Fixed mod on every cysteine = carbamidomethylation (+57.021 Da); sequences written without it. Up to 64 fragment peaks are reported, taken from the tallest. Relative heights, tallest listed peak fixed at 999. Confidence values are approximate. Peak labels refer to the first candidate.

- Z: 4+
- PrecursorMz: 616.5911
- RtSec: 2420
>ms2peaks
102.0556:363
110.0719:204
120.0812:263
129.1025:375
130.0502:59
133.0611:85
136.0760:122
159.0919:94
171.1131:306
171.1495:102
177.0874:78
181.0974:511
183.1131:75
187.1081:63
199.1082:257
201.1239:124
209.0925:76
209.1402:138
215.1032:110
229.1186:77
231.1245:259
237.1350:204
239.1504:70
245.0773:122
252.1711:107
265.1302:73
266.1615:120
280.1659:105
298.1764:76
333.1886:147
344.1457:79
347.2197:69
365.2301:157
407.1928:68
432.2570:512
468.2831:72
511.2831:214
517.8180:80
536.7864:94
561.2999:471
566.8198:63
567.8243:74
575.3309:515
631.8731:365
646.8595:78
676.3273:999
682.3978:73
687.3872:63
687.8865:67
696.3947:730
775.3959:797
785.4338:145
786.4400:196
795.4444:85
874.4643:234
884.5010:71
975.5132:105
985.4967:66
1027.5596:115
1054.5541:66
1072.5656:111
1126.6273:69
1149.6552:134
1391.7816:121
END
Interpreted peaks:
177.0874: y2+ +TG
333.1886: y3+ +R
432.2570: y4+ +V
561.2999: y5+ +E
676.3273: y6+ +D
775.3959: y7+ +V
874.4643: y8+ +V
975.5132: y9+ +T
1072.5656: y10+ +P
536.7864: y10++
266.1615: b2+ +KH
365.2301: b3+ +V
468.2831: b8++
517.8180: b9++ +V
1149.6552: b10+ +D
575.3309: b10++
631.8731: b11++ +L
1391.7816: b12+ +E
696.3947: b12++
795.4444: b14++ +PT
1054.5541: y10-H2O+
347.2197: b3-H2O+
566.8198: b10-NH3++
687.3872: b12-H2O++
687.8865: b12-NH3++
786.4400: b14-H2O++
171.1131: int. AV
181.0974: int. PT-H2O
183.1131: int. TV-H2O
187.1081: int. VD-CO
199.1082: int. PT
201.1239: int. TV
209.1402: int. HV-CO
215.1032: int. VD
229.1186: int. DL
237.1350: int. HV
245.0773: int. DE
280.1659: int. PTV-H2O
298.1764: int. PTV
344.1457: int. VDE
102.0556: imm(E)
110.0719: imm(H)
120.0812: imm(F)
Peptide call: KHVPRAVFVDLEPTVVDEVRTG, probability 99%
Modifications: none | Formula: C110H179N31O33 | Mass error: +2.9 ppm | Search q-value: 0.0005

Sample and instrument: Sample: Macrostomum lignano. The sample: strain: DV1; material: tail tissue; extract: deglycosylated. Proteins were proteolysed with Lys-N. Acquired on Q Exactive with HCD.